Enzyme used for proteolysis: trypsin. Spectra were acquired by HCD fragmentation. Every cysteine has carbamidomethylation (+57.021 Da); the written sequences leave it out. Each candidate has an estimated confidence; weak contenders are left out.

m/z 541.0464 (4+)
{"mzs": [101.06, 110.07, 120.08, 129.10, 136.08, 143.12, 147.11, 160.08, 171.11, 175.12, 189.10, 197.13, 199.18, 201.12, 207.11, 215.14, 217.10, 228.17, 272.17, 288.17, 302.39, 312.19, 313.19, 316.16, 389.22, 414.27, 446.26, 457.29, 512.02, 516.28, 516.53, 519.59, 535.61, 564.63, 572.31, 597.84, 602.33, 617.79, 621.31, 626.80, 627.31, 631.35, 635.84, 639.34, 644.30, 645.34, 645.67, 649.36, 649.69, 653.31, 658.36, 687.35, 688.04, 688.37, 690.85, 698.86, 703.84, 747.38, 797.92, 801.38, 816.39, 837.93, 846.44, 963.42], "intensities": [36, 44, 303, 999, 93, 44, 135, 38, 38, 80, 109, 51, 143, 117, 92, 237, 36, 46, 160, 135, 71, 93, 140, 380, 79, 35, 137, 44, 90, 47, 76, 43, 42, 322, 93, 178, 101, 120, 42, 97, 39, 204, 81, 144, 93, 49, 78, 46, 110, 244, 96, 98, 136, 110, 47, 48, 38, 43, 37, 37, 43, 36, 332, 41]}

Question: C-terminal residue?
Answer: The residue is lysine (K).

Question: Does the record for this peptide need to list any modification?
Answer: The answer is no.

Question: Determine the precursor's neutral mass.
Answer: That works out to 2160.156 Da: (m/z − 1.00728) × 4.

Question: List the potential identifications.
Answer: VKELPTLKDMDFLNKNQK
ID confidence: almost certain, 99%
Other contenders: none close

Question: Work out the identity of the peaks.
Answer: imm. F (120.08), y1-H2O (129.10), y1 (147.11), b2 (228.17), internal LPT (312.19), y3 (389.22), y7++ (446.26), y17++++ (516.28), y17++++ iso1 (516.53), y14+++ (564.63), y15+++ (602.33), y10-H2O++ (617.79), y10++ (626.80), y5 (631.35), b11++ (635.84), y16+++ (645.34), y16+++ iso1 (645.67), y17+++ (688.04), y11++ (690.85), y13++ (797.92), y14-NH3++ (837.93), y14++ (846.44)